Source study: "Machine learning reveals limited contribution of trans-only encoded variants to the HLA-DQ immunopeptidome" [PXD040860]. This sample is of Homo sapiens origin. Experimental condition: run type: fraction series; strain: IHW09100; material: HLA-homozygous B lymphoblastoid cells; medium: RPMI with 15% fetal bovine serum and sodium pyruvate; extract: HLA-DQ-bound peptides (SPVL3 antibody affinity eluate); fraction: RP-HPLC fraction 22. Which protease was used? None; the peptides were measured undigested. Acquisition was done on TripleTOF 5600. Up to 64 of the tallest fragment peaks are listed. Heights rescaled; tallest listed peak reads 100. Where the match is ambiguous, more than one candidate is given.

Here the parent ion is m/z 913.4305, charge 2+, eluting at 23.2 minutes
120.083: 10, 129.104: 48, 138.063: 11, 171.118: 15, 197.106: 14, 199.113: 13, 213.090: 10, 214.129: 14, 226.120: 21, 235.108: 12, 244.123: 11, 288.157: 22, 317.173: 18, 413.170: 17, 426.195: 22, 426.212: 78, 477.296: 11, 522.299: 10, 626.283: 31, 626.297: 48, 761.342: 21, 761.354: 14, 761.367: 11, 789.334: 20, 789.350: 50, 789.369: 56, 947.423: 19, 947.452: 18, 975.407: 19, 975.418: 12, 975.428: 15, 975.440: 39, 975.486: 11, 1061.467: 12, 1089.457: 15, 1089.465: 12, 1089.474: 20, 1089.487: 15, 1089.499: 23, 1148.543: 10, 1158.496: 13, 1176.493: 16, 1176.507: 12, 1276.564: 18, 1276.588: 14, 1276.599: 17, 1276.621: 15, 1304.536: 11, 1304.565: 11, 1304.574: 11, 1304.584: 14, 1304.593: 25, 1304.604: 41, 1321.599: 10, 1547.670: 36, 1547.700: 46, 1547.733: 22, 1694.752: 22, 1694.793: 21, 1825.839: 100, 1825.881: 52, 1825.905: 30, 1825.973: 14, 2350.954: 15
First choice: GRPDAEYWNSQKDFL
Certainty: 99%
Modifications: none; Molecular formula: C82H116N22O26; Monoisotopic mass: 1824.8431 Da; Precursor error: +1.8 ppm; Share of listed intensity explained: 37%; Cleavages seen: 10 of 14; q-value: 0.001; Species: Homo sapiens; Neutral mass: 1824.846 Da
Marked peaks:
1825.839	p
426.212	b4
789.350	b7
1547.700	b13
626.283	b6
1694.752	b14
1089.474	b9
947.423	a8
1276.564	a11
413.170	internal PDAE
975.428	b8
197.106	b2-NH3
214.129	b2
761.354	a7
1158.496	b10-H2O
1176.507	b10
1061.467	a9
1304.565	b11
120.083	imm F
522.299	y4